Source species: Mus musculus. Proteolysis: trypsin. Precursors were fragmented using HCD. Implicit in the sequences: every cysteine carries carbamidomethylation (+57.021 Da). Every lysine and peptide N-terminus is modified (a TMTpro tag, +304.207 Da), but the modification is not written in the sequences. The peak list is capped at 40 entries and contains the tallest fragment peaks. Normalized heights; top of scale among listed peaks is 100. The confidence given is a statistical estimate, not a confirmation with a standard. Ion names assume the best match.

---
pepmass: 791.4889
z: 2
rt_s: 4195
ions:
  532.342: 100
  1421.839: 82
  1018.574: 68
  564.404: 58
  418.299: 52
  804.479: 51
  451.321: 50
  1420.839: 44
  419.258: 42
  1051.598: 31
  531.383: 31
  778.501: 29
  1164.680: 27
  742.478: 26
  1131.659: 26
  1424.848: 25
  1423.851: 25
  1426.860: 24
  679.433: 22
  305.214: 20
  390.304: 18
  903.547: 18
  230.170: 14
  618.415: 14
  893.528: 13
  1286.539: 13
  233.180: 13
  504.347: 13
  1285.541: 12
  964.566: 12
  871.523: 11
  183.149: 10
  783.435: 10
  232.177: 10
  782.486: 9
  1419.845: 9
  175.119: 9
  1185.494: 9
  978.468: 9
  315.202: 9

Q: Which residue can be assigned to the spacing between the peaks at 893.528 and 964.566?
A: The match is alanine (A): gap 71.038, residue mass 71.037.

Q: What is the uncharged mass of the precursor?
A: The value is 1580.963 Da, the product of (m/z − 1.00728) and 2.

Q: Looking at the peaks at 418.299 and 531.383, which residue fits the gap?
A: Peak-to-peak difference 113.084; matches leucine or isoleucine (L/I), residue mass 113.084.

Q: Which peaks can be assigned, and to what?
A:
1018.57,b7
564.40,y2
418.30,b1
804.48,b5
451.32,y1
1051.60,y7
531.38,b2
778.50,y4
1164.68,y8
1131.66,b8
679.43,y3
305.21,tag ion
390.30,a1
903.55,b6
618.42,b3
893.53,y5
964.57,y6
782.49,p-18^2

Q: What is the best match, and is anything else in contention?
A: LLSADVDIK
Assignment confidence: 0.99